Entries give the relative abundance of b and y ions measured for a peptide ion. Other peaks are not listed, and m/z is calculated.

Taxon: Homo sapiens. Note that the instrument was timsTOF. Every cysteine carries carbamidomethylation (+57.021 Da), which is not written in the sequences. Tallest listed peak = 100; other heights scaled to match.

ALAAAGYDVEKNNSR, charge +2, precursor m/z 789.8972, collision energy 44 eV
1. 327.2027 (96) b(4)
2. 398.2398 (100) b(5)
3. 490.2368 (71) y(4)
4. 618.3246 (58) b(7)
5. 618.3318 (43) y(5)
6. 747.3744 (67) y(6)
7. 846.4428 (70) y(7)
8. 961.4625 (36) b(10)
9. 961.4697 (56) y(8)
10. 1181.5546 (58) y(10)
11. 1252.5917 (54) y(11)
12. 1323.6288 (67) y(12)
13. 1394.6659 (23) y(13)

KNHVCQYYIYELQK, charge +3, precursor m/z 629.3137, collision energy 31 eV
1. 384.1845 (100) b(6)^2
2. 388.2554 (30) y(3)
3. 465.7162 (81) b(7)^2
4. 478.7580 (69) y(7)^2
5. 479.2725 (83) b(4)
6. 517.2980 (55) y(4)
7. 547.2478 (46) b(8)^2
8. 624.3190 (59) y(9)^2
9. 639.3032 (38) b(5)
10. 680.3614 (8) y(5)
11. 704.3343 (45) y(10)^2
12. 767.3617 (21) b(6)
13. 793.4454 (7) y(6)
14. 870.4141 (54) b(13)^2
15. 930.4250 (6) b(7)
16. 956.5088 (68) y(7)
17. 1093.4884 (35) b(8)
18. 1119.5721 (7) y(8)
19. 1369.6357 (21) b(10)

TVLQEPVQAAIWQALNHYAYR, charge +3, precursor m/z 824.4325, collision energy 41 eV
1. 409.2194 (57) y(3)
2. 442.2660 (50) b(4)
3. 504.2565 (72) y(8)^2
4. 568.2858 (97) y(9)^2
5. 571.3086 (69) b(5)
6. 572.2827 (43) y(4)
7. 709.3416 (46) y(5)
8. 753.3860 (36) y(12)^2
9. 788.9046 (63) y(13)^2
10. 823.3846 (100) y(6)
11. 852.9339 (81) y(14)^2
12. 902.4681 (33) y(15)^2
13. 936.4686 (61) y(7)
14. 950.9945 (94) y(16)^2
15. 966.5255 (29) b(9)
16. 1007.5057 (59) y(8)
17. 1015.5157 (67) y(17)^2
18. 1135.5643 (42) y(9)
19. 1136.0870 (59) y(19)^2
20. 1321.6437 (56) y(10)
21. 1505.7648 (39) y(12)